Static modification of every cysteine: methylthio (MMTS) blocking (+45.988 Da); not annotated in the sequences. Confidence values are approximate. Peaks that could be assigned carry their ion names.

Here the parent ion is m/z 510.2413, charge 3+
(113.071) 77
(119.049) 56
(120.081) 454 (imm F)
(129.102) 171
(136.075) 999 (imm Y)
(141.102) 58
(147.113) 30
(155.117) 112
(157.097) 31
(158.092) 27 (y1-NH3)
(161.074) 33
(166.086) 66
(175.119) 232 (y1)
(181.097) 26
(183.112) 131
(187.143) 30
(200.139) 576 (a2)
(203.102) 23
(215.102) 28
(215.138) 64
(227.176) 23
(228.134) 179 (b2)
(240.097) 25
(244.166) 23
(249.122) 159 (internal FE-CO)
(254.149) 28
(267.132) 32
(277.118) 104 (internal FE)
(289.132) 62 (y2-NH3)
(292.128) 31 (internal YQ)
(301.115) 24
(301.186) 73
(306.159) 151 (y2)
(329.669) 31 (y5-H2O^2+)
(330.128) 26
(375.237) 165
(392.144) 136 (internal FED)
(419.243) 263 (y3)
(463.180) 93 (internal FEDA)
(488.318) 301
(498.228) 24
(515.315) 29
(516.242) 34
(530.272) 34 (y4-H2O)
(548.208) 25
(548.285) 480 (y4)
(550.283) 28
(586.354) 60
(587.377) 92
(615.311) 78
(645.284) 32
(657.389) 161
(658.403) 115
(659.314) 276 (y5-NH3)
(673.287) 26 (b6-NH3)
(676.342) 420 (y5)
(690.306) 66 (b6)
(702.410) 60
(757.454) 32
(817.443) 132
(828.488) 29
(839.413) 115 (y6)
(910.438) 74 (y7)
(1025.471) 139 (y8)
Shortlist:
1) NIFEDAYQEIMR, probability 0.99
Chemical formula: C67H101N17O22S
Monoisotopic mass: 1527.7028 Da
Precursor mass error: -0.5 ppm
Share of listed intensity explained: 66%
Cleavages seen: 9 of 11
Source protein: E3 ubiquitin-protein ligase RSP5 (RSP5, P39940)
Position in protein: 463-474
Observed mass: 1527.702 Da
Order not shown by the fragments: N1-I2, F3-E4

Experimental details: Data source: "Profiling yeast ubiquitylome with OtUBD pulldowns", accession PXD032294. Species: Saccharomyces cerevisiae. Experimental condition: material: whole cell lysate, affinity pulldown eluate; medium: YPD; time: mid-exponential phase. Proteolysis was carried out with trypsin. The spectra were recorded on Q Exactive.